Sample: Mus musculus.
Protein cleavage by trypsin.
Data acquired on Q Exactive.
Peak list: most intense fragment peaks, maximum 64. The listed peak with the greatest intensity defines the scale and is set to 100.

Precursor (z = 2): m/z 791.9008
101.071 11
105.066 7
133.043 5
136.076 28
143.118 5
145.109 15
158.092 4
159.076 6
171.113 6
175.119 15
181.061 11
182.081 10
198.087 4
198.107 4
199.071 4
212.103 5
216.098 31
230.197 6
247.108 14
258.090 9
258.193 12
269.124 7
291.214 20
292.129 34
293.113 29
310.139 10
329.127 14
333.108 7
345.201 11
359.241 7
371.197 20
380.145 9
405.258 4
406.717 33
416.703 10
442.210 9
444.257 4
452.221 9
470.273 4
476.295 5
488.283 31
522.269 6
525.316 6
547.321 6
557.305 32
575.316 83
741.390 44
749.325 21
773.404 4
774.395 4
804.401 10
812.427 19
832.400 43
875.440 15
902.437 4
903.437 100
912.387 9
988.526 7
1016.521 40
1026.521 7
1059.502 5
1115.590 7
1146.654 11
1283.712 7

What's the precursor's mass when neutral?
The calculation (m/z − 1.00728) × 2 returns 1581.787 Da.

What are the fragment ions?
182.081 y1; 310.139 y2; 258.193 b1; 359.241 b2; 488.283 b3; 575.316 b4; 832.400 b6; 903.437 b7; 1016.521 b8; 1115.590 b9; 292.129 y2-H2O; 293.113 y2-NH3; 380.145 y3-NH3; 470.273 b3-H2O; 557.305 b4-H2O; 230.197 a1; 547.321 a4; 804.401 a6; 875.440 a7; 988.526 a8; 143.118 internal VA-CO; 159.076 internal AS; 171.113 internal VA; 198.087 internal SQ-H2O; 216.098 internal SQ; 258.090 internal PC(cam); 329.127 internal PC(cam)A; 442.210 internal PC(cam)AL; 101.071 Q immonium; 133.043 C(cam) immonium; 136.076 Y immonium; 145.109 tag ion

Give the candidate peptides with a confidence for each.
- (itraq4)-LTESPC(cam)ALVASQY | 99%

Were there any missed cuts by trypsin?
No site was missed.

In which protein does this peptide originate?
Endoplasmin (Hsp90b1, P08113), residues 640 to 652.

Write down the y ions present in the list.
y1 and y2.